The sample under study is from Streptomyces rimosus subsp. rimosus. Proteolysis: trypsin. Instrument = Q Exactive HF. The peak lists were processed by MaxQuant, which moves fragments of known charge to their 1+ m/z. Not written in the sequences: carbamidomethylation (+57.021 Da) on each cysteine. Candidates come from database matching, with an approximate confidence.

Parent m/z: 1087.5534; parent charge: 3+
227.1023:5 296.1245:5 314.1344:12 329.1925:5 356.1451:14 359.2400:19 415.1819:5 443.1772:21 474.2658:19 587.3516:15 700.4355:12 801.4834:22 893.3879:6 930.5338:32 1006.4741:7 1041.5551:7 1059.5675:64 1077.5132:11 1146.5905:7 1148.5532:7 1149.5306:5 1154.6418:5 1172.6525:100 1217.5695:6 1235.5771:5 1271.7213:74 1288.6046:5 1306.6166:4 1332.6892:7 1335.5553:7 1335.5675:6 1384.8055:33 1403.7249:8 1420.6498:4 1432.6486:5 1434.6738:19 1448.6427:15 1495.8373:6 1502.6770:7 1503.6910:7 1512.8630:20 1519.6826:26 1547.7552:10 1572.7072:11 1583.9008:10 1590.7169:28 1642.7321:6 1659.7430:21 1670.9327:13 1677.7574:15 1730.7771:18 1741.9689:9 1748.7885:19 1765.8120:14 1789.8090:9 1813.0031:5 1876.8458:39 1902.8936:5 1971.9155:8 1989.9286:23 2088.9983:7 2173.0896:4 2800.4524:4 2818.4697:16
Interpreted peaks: 359.2400 is y3 +LAR, 474.2658 is y4 +D, 587.3516 is y5 +L, 700.4355 is y6 +L, 801.4834 is y7 +T, 930.5338 is y8 +E, 1059.5675 is y9 +E, 1172.6525 is y10 +L, 1271.7213 is y11 +V, 1384.8055 is y12 +L, 1512.8630 is y13 +Q, 1583.9008 is y14 +A, 1670.9327 is y15 +S, 1741.9689 is y16 +A, 1813.0031 is y17 +A, 2818.4697 is y26, 314.1344 is b3 +SPE, 443.1772 is b4 +E, 1335.5553 is b12, 1448.6427 is b13 +L, 1519.6826 is b14 +A, 1590.7169 is b15 +A, 1677.7574 is b16 +S, 1748.7885 is b17 +A, 1876.8458 is b18 +Q, 1989.9286 is b19 +L, 2088.9983 is b20 +V, 1041.5551 is y9-H2O, 1154.6418 is y10-H2O, 1495.8373 is y13-NH3, 2800.4524 is y26-H2O, 296.1245 is b3-H2O, 1572.7072 is b15-H2O, 1659.7430 is b16-H2O, 1730.7771 is b17-H2O, 1971.9155 is b19-H2O, 415.1819 is a4, 1420.6498 is a13, 227.1023 is PE internal, 356.1451 is PEE internal
Rank 1: SPEEPWSQAHADLAASAQLVLEETLLDLAR
ID confidence: firm, 99%
PTMs: none
Molecular formula: C143H226N38O49
Share of listed intensity explained: 82%
Cleavages seen: 18 of 29
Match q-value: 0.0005
Protein: Decarbamoylnovobiocin carbamoyltransferase (novN, A0ABY3YVV6)
Protein positions: 242-271
Protein's organism: Streptomyces rimosus
Precursor neutral mass: 3259.638 Da
Residues whose order the peaks leave open: S1-E3, P5-D12, L28-R30